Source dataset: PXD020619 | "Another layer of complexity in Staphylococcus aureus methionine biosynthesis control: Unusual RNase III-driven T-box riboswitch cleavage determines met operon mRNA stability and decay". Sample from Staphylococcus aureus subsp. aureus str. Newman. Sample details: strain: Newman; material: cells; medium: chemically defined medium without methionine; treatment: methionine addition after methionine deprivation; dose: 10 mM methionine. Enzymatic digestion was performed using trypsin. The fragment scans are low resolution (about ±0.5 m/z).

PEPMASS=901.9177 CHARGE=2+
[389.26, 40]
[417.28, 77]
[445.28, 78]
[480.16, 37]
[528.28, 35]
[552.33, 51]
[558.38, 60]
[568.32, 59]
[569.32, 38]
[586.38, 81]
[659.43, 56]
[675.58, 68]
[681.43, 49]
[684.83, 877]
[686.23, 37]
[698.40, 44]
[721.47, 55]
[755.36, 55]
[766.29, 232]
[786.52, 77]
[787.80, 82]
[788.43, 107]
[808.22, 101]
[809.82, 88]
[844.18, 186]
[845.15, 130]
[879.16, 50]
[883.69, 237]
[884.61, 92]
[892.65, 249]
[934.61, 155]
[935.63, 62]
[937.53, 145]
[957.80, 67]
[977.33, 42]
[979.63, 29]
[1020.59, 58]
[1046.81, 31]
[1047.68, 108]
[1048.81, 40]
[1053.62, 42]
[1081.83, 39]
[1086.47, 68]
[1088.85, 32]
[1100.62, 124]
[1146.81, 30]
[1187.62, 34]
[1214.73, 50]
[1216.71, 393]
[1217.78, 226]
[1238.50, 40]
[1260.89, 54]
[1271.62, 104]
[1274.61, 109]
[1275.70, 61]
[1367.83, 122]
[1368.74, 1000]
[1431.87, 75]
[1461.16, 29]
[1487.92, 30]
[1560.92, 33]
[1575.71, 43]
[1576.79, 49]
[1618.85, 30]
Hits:
- LASYPGNYESYIEMR(+10.01): 99%
Modifications: a heavy SILAC label on R15 | Formula: C74[13C]6H117N15[15N]4O26S | Precursor error: -0.7 ppm | Intensity explained: 41% | Backbone bonds with an ion: 10 of 14 | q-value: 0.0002 | Protein match: ABC transporter, ATP-binding protein (NWMN_0688, A0A0H3K7H8) | Residues: 234-248 | Organism: Staphylococcus aureus | Measured neutral mass: 1801.821 Da
Peak annotations:
[389.26, 40] = unassigned
[417.28, 77] = b4-H2O+
[445.28, 78] = y3+
[480.16, 37] = unassigned
[528.28, 35] = unassigned
[552.33, 51] = unassigned
[558.38, 60] = y4+
[568.32, 59] = unassigned
[569.32, 38] = unassigned
[586.38, 81] = unassigned
[659.43, 56] = unassigned
[675.58, 68] = unassigned
[681.43, 49] = unassigned
[684.83, 877] = y11++
[686.23, 37] = unassigned
[698.40, 44] = unassigned
[721.47, 55] = y5+
[755.36, 55] = unassigned
[766.29, 232] = y12++
[786.52, 77] = unassigned
[787.80, 82] = unassigned
[788.43, 107] = unassigned
[808.22, 101] = unassigned
[809.82, 88] = y13++
[844.18, 186] = unassigned
[845.15, 130] = unassigned
[879.16, 50] = unassigned
[883.69, 237] = unassigned
[884.61, 92] = unassigned
[892.65, 249] = unassigned
[934.61, 155] = unassigned
[935.63, 62] = unassigned
[937.53, 145] = y7+
[957.80, 67] = unassigned
[977.33, 42] = unassigned
[979.63, 29] = unassigned
[1020.59, 58] = unassigned
[1046.81, 31] = unassigned
[1047.68, 108] = unassigned
[1048.81, 40] = unassigned
[1053.62, 42] = unassigned
[1081.83, 39] = unassigned
[1086.47, 68] = unassigned
[1088.85, 32] = unassigned
[1100.62, 124] = y8+
[1146.81, 30] = unassigned
[1187.62, 34] = unassigned
[1214.73, 50] = y9+
[1216.71, 393] = unassigned
[1217.78, 226] = unassigned
[1238.50, 40] = unassigned
[1260.89, 54] = unassigned
[1271.62, 104] = y10+
[1274.61, 109] = unassigned
[1275.70, 61] = unassigned
[1367.83, 122] = unassigned
[1368.74, 1000] = y11+
[1431.87, 75] = unassigned
[1461.16, 29] = unassigned
[1487.92, 30] = unassigned
[1560.92, 33] = unassigned
[1575.71, 43] = unassigned
[1576.79, 49] = unassigned
[1618.85, 30] = unassigned